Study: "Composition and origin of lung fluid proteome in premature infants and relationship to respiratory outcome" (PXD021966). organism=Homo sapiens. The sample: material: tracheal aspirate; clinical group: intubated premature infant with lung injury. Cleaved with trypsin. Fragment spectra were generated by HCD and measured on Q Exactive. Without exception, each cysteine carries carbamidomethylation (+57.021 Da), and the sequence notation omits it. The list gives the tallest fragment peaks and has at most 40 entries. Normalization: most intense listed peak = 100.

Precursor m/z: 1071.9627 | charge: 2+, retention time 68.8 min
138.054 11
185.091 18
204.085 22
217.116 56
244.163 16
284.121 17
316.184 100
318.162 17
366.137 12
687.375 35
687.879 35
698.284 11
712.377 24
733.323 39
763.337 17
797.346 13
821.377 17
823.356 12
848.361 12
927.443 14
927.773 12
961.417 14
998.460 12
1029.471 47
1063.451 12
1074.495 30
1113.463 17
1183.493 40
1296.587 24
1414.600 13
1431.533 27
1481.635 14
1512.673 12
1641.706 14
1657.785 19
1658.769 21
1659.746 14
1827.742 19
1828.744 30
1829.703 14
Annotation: 284.121 int PAD, 316.184 y3, 698.284 b6, 712.377 y7, 797.346 b7, 1063.451 parent-17(2+), 1431.533 b12, 1827.742 b16, 1828.744 b16 iso1
Suggested sequence: SHCIAEVENDEM(+15.99)PADLPSL 60%